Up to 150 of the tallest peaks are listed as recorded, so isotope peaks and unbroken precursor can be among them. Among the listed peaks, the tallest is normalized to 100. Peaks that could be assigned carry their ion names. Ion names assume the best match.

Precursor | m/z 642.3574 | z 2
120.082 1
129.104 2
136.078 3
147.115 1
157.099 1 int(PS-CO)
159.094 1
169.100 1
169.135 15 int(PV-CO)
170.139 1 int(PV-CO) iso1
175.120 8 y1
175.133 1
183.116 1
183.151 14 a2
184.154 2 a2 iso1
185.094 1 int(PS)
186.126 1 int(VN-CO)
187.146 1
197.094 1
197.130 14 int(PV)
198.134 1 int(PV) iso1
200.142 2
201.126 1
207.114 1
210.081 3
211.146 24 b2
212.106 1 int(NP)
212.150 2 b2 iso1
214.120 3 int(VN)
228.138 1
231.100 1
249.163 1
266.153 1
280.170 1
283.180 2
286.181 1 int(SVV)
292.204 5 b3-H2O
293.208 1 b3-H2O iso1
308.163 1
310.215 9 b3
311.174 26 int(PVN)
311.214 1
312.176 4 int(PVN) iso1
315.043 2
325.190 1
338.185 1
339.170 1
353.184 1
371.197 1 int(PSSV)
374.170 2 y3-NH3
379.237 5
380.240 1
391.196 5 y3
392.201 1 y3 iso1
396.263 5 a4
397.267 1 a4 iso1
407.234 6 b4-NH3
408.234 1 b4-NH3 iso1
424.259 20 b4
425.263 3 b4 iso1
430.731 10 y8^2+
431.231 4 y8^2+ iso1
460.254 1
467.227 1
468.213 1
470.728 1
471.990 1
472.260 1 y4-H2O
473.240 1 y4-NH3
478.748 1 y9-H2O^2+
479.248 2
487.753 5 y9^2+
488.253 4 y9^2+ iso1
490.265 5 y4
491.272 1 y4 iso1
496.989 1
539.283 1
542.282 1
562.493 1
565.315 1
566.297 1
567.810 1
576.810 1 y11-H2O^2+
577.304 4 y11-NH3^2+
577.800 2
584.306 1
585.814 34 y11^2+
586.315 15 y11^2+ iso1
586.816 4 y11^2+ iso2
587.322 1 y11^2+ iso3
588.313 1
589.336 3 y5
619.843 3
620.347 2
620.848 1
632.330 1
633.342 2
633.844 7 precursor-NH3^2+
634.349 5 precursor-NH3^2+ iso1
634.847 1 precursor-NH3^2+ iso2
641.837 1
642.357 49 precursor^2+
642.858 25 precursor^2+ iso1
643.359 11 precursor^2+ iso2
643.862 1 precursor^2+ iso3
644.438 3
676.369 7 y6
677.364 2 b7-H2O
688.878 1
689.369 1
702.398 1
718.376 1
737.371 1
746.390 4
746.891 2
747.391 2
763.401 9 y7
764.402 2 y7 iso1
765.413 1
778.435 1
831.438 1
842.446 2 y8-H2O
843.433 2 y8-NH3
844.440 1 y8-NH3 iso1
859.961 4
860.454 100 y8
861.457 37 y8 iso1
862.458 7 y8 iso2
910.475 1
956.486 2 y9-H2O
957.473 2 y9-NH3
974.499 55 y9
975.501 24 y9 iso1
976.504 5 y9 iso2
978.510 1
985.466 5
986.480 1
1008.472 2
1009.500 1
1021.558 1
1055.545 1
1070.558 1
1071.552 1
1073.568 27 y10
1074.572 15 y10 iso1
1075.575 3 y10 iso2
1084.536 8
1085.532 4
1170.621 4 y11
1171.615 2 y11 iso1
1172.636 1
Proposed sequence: LPVNPSSVVSER
Match confidence: 0.99
Runners-up: none found
PTMs: none; Error: +9.4 ppm; Matched intensity: 87%; Taxon: Homo sapiens; Measured neutral mass: 1282.700 Da

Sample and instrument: The material is from Homo sapiens. Fragmentation: HCD.